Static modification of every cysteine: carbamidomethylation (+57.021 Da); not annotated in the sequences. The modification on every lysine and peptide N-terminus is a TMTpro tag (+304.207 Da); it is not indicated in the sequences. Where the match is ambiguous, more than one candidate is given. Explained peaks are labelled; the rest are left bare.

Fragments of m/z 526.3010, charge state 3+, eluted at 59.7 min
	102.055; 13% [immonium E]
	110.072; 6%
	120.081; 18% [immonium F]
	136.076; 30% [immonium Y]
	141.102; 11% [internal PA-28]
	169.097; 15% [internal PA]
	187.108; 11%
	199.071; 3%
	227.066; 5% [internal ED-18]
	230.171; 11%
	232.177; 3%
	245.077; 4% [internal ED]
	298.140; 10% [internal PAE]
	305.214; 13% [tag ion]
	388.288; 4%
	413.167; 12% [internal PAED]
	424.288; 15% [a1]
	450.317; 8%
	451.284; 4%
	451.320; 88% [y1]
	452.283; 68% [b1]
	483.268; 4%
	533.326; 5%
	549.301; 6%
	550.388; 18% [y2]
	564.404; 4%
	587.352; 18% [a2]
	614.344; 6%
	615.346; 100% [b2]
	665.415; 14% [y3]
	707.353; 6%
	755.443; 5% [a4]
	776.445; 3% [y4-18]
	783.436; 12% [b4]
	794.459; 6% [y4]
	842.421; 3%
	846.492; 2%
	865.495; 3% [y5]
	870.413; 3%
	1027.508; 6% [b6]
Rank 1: FYPAEDVK (confident, 99%)
Mass error: +1.1 ppm | Share of listed intensity explained: 84% | Bonds covered: 7 of 7

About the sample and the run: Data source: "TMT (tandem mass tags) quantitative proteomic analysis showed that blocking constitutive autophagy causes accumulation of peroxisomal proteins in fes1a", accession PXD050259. The material is from Arabidopsis thaliana. Recorded for this sample: material: seedlings; medium: MS solid medium. Proteins were proteolysed with trypsin. Fragment spectra were generated by HCD and measured on Q Exactive HF.